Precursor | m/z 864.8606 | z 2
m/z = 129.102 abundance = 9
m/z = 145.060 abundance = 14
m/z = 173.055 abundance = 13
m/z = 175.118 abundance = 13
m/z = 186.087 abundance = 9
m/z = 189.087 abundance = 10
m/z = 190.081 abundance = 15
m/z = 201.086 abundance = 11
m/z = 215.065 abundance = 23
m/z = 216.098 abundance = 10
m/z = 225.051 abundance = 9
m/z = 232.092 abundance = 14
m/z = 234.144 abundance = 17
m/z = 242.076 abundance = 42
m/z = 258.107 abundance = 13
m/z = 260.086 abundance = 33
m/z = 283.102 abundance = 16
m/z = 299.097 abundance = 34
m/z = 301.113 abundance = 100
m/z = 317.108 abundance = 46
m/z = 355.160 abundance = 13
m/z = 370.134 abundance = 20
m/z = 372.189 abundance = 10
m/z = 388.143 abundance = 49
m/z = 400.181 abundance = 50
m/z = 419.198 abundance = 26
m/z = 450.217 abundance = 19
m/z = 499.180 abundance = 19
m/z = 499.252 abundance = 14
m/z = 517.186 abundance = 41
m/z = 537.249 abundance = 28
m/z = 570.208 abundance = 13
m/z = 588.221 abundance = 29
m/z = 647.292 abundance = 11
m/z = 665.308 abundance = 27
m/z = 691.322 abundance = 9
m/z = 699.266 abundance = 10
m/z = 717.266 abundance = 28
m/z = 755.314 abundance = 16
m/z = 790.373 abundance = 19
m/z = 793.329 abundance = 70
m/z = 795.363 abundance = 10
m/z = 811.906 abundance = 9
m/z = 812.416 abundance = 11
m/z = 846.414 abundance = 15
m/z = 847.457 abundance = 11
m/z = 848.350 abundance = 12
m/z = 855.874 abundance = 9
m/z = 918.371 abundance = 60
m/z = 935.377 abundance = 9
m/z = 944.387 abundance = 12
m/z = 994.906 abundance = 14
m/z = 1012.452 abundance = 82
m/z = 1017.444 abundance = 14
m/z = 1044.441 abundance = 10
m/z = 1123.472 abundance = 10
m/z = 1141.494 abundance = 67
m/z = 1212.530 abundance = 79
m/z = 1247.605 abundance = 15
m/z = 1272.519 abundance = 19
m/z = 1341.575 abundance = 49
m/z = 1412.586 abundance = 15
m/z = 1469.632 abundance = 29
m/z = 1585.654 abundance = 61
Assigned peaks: y2 at 234.144 | y4 at 450.217 | y5 at 537.249 | y6 at 665.308 | y9 at 1012.452 | y10 at 1141.494 | y11 at 1212.530 | y12 at 1341.575 | y14 at 1469.632 | b1 at 173.055 | b2 at 260.086 | b3 at 317.108 | b4 at 388.143 | b5 at 517.186 | b6 at 588.221 | b7 at 717.266 | b9 at 935.377 | y1-H2O at 129.102 | y6-H2O at 647.292 | b2-H2O at 242.076 | b3-H2O at 299.097 | b4-H2O at 370.134 | b5-H2O at 499.180 | b6-H2O at 570.208 | a1 at 145.060 | a2 at 232.092 | int AE at 201.086 | int QS at 216.098 | int EQ at 258.107
ID: (cam)-DSGAEAEFAEQSSESK [70%]; alternatively D(cam)SGAEAEFAEQSSESK [15%]
These differ only in where the modification sits.
Precursor neutral mass: 1727.707 Da

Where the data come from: Sample details: organism: Synechococcus; treatment: cyanophage infection. Peptides were produced with trypsin as the protease. Note that the data were acquired on Q Exactive with HCD fragmentation.